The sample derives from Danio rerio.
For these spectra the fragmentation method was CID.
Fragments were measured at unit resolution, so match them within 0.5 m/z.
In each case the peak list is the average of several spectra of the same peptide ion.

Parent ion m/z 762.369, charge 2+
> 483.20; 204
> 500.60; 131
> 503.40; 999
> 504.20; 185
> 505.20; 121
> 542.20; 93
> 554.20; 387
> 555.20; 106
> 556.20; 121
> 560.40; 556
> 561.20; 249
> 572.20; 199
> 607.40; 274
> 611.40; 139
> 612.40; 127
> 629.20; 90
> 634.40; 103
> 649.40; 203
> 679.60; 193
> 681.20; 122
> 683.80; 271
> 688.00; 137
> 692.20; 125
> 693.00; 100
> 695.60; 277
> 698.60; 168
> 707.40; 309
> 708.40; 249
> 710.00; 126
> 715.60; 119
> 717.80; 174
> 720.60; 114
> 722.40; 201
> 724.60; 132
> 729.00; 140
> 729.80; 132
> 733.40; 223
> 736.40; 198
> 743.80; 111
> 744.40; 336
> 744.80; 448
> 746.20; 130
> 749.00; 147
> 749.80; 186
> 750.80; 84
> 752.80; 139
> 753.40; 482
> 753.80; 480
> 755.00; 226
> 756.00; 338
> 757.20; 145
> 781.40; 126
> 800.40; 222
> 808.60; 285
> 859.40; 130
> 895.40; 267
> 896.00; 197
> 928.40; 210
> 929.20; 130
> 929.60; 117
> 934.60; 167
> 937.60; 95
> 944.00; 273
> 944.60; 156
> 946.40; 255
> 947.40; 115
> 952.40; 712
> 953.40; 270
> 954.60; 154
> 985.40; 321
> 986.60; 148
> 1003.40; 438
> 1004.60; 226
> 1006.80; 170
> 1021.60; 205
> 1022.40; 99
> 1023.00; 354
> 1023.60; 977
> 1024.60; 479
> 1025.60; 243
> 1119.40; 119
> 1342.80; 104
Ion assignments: 503.40 [y4], 560.40 [y5], 707.40 [y6], 808.60 [y7], 895.40 [y8], 952.40 [y9], 1023.60 [y10], 572.20 [b6], 1021.60 [b11], 483.20 [b5-H2O], 554.20 [b6-H2O], 611.40 [b7-H2O], 753.40 [prec-H2O^2], 504.20 [y4+i], 555.20 [b6-H2O+i], 953.40 [y9+i], 1022.40 [b11+i], 1024.60 [y10+i]
Leading candidate: GTVGWAGSTFGPMQK, 0.99
Modifications: none
Chemical formula: C68H102N18O20S
Calculated mass: 1522.7238 Da
Intensity explained: 36%
Bond coverage: 7 of 14
Order taken from the database: G1-W5, P12-K15